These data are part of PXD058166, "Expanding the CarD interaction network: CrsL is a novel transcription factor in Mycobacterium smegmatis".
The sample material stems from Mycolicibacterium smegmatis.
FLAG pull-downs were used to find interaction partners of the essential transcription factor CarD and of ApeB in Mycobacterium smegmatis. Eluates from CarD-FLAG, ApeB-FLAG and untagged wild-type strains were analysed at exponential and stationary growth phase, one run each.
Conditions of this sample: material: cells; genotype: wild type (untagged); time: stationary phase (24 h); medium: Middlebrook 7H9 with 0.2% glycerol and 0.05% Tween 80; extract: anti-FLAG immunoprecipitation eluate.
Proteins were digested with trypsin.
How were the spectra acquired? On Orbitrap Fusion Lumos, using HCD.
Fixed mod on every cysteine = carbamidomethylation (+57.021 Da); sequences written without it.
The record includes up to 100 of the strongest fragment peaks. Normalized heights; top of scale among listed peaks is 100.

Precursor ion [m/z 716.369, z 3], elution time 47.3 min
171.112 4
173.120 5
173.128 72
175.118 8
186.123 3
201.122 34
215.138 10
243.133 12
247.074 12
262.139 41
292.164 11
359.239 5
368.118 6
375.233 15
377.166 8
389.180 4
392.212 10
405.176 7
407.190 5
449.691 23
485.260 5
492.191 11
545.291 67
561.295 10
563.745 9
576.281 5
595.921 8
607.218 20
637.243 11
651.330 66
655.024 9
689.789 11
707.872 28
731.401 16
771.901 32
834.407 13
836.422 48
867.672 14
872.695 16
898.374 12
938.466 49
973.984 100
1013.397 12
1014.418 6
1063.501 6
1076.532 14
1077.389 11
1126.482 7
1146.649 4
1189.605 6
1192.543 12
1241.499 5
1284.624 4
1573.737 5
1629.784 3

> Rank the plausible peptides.
  TVAGFEQLPDGTWRVDTVR | 0.99

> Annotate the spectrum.
y17++ 973.984
a2+ 173.128
y9++ 545.291
y11++ 651.330
y16++ 938.466
y14++ 836.422
b2+ 201.122
y13++ 771.901
y12++ 707.872
y3+ 375.233
y1+ 175.118
internal-FEQ 405.176
y11-NH3+ 1284.624
internal-VA 171.112
Another precursor seems to contribute: DGQPLFHDESGYAGLSDIAR, charge 3, m/z 716.67; its peaks: y3+ 359.239, y5+ 561.295, y7+ 731.401, b10+ 1126.482